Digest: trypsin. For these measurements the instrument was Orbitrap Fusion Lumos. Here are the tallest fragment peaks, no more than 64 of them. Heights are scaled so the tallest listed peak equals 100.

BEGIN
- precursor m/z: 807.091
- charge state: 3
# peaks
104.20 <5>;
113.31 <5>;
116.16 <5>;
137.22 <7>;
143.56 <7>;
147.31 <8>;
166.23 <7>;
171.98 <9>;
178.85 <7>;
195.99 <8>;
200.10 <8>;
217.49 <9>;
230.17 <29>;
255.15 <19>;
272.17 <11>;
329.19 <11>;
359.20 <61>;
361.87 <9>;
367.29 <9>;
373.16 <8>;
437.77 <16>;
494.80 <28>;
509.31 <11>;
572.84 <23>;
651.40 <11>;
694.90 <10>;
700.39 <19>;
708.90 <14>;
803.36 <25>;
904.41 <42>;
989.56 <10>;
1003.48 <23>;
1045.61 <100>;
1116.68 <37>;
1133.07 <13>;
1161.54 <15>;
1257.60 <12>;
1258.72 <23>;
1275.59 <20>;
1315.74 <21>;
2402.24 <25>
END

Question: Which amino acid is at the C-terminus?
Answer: Arginine, written R.

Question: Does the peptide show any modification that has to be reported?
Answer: Yes, it bears a TMT 6/10/11-plex tag on the N-terminus and a TMT 6/10/11-plex tag on K1.

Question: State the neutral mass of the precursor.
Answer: 2418.251 Da, found by subtracting 1.00728 from the m/z and multiplying the difference by 3.

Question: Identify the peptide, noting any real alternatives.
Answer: [TMT6plex]-K[TMT6plex]GTENGVNGTVTSNGADSPR
Match probability: 99%

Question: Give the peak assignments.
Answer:
| m/z | ion |
|---|---|
| 272.17 | y2 |
| 359.20 | y3 |
| 803.36 | y8 |
| 904.41 | y9 |
| 1003.48 | y10 |
| 1161.54 | y12 |
| 1275.59 | y13 |
| 437.77 | b4^2+ |
| 494.80 | b5^2+ |
| 1045.61 | b6 |
| 572.84 | b7^2+ |
| 1258.72 | b8 |
| 1315.74 | b9 |
| 708.90 | b10^2+ |
| 255.15 | y2-17 |
| 700.39 | b10-17^2+ |
| 230.17 | cleaved tag |

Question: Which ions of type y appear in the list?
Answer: y2, y3, y8, y9, y10, y12 and y13.

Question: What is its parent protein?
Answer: Translocating chain-associated membrane protein 1 (TRAM1, Q01685), residues 348 to 367.